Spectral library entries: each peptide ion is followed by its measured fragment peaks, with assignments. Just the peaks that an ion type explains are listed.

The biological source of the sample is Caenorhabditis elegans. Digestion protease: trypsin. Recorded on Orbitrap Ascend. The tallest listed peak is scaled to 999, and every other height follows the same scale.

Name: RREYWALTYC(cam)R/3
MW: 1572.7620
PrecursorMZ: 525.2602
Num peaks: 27
102.055 156 Imm-E
136.076 276 Imm-Y
157.109 169 b2(2+)
158.093 173 y1-NH3
159.092 473 Imm-W
175.119 557 y1
221.629 451 b3(2+)
303.162 162 b4(2+)
318.124 191 y2-NH3
396.202 130 b5(2+)
431.722 298 b6(2+)
488.261 281 b7(2+)
498.212 385 y3
519.256 255 prec-H2O(3+)
519.586 730 prec-NH3(3+)
529.780 229 b8-H2O(2+)
538.788 312 b8(2+)
588.289 388 b4-NH3
599.261 999 y4
620.316 285 b9(2+)
700.334 415 b10(2+)
709.336 485 y10(2+)
712.345 743 y5
774.365 271 b5-NH3
783.382 515 y6
845.404 480 b6-NH3
1132.526 319 y8
Match probability: 99%

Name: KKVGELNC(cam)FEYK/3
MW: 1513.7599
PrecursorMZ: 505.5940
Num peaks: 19
120.081 282 Imm-F
129.102 733 b2(2+)
130.086 369 y1-NH3
136.076 411 Imm-Y
147.113 579 y1
310.176 733 y2
421.208 267 y3-H2O
437.148 156 int C(cam)FE
439.219 173 y3
487.229 164 y7(2+)
499.919 780 prec-NH3(3+)
542.331 175 b5
586.287 630 y4
603.302 133 b10(2+)
655.412 190 b6
693.835 174 y11(2+)
746.317 999 y5
843.331 237 y6-NH3
860.359 551 y6
Match probability: 99%